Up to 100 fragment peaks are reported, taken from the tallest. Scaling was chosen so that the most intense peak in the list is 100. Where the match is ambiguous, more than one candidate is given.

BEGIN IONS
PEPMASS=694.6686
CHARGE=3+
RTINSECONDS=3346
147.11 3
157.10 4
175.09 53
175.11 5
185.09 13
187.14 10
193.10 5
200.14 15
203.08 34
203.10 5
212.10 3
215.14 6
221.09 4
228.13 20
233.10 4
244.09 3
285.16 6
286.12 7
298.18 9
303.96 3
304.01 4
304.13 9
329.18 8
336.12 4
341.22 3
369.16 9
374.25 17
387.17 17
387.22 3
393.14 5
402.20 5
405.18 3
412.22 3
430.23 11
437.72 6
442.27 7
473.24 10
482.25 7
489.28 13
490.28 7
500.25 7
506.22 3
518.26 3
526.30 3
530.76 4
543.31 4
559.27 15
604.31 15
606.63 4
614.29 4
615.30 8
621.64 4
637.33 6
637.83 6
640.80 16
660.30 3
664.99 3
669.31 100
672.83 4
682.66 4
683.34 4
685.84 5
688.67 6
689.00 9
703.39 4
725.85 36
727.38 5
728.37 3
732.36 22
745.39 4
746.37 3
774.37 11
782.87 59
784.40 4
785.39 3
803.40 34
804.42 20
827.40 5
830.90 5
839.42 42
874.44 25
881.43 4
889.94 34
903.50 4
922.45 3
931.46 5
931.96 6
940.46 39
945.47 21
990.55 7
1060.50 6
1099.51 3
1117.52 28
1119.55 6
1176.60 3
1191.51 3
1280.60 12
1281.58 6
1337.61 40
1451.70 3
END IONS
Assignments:
147.11 → y1 +K
374.25 → y3 +AR
489.28 → y4 +D
604.31 → y5 +D
732.36 → y6 +Q
803.40 → y7 +A
402.20 → y7(2+)
874.44 → y8 +A
437.72 → y8(2+)
945.47 → y9 +A
473.24 → y9(2+)
1060.50 → y10 +D
530.76 → y10(2+)
1117.52 → y11 +G
559.27 → y11(2+)
1280.60 → y12 +Y
640.80 → y12(2+)
1337.61 → y13 +G
669.31 → y13(2+)
725.85 → y14(2+) +I
782.87 → y15(2+) +N
839.42 → y16(2+) +L
889.94 → y17(2+) +T
940.46 → y18(2+) +T
203.08 → b2 +AM
304.13 → b3 +T
405.18 → b4 +T
518.26 → b5 +L
745.39 → b7 +NI
1099.51 → y11-H2O
660.30 → y13-H2O(2+)
774.37 → y15-NH3(2+)
830.90 → y16-NH3(2+)
881.43 → y17-NH3(2+)
931.46 → y18-H2O(2+)
931.96 → y18-NH3(2+)
286.12 → b3-H2O
387.17 → b4-H2O
500.25 → b5-H2O
614.29 → b6-H2O
727.38 → b7-H2O
728.37 → b7-NH3
784.40 → b8-H2O
785.39 → b8-NH3
175.09 → a2
688.67 → p-H2O(3+)
689.00 → p-NH3(3+)
175.11 → int. TT-CO
185.09 → int. TT-H2O
187.14 → int. TL-CO
193.10 → int. GY-CO
200.14 → int. LN-CO
203.10 → int. TT
215.14 → int. TL
221.09 → int. GY
228.13 → int. LN
233.10 → int. MT
244.09 → int. QD
285.16 → int. NIG
329.18 → int. TLN
336.12 → int. YGD
341.22 → int. LNI
393.14 → int. GYGD
430.23 → int. TTLN
Candidate: AMTTLNIGYGDAAAQDDARK
Confidence: 0.99
Molecular formula: C86H140N26O32S
Error: -0.4 ppm
Bonds covered: 17 of 19
Precursor neutral mass: 2080.984 Da
Order not fixed by the main ion series: A1-M2, A18-R19

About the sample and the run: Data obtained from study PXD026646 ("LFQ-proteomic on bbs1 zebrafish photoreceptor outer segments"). The sample material stems from Danio rerio. Recorded for this sample: material: photoreceptor outer segments (retina); genotype: bbs1 knockout; time: adult, 5 months; extract: sucrose gradient enriched outer segments. Protease: trypsin. MS2 spectra: HCD, acquired on Q Exactive HF.